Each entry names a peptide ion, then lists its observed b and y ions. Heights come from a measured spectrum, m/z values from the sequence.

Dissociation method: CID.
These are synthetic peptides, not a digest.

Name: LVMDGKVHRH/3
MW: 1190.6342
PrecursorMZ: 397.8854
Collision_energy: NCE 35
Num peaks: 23
156.077 7 y1
213.160 143 b2
225.122 1 y3 2+
274.656 3 y4 2+
312.178 3 y2
322.675 1 b6 2+
338.704 1 y5 2+
344.200 5 b3
367.214 63 y6 2+
372.210 1 b7 2+
424.728 98 y7 2+
440.739 4 b8 2+
449.237 8 y3
459.227 8 b4
490.248 999 y8 2+
516.249 1 b5
518.790 10 b9 2+
539.782 98 y9 2+
548.305 6 y4
644.344 1 b6
733.422 1 y6
743.412 1 b7
848.449 1 y7

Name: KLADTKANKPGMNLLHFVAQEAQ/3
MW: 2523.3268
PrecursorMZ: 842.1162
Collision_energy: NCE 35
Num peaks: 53
242.186 11 b2
265.153 2 b5 2+
313.223 4 b3
329.200 56 b6 2+
347.156 17 y3
421.740 6 b8 2+
428.250 101 b4
465.227 11 y8 2+
475.215 22 y4
485.788 36 b9 2+
529.298 19 b5
534.314 7 b10 2+
546.252 58 y5
562.825 15 b11 2+
578.311 10 y10 2+
628.345 16 b12 2+
635.333 19 y11 2+
645.320 34 y6
657.393 38 b6
685.366 157 b13 2+
728.430 68 b7
729.364 36 y13 2+
741.909 83 b14 2+
777.890 167 y14 2+
792.389 197 y7
798.451 303 b15 2+
842.473 3 b8
866.980 191 b16 2+
929.448 128 y8
934.478 40 y17 2+
940.514 201 b17 2+
970.568 79 b9
990.048 517 b18 2+
998.525 58 y18 2+
1025.567 406 b19 2+
1042.532 61 y9
1049.049 159 y19 2+
1067.621 69 b10
1089.596 410 b20 2+
1106.563 78 y20 2+
1124.642 80 b11
1142.081 271 y21 2+
1154.118 409 b21 2+
1189.636 999 b22 2+
1198.623 145 y22 2+
1255.683 3 b12
1269.659 10 y11
1369.726 7 b13
1457.721 1 y13
1482.810 4 b14
1554.773 12 y14
1595.894 6 b15
1880.021 3 b17

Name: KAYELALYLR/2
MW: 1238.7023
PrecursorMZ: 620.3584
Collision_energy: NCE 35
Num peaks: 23
175.119 6 y1
200.139 50 b2
288.203 54 y2
318.197 5 y5 2+
363.203 52 b3
374.739 1 y6 2+
395.229 1 b7 2+
439.261 1 y7 2+
451.266 258 y3
492.245 83 b4
520.792 7 y8 2+
533.303 1 b9 2+
564.350 297 y4
605.329 160 b5
635.388 599 y5
676.366 123 b6
748.472 551 y6
789.451 151 b7
877.514 437 y7
952.514 74 b8
1040.578 912 y8
1065.598 91 b9
1111.615 999 y9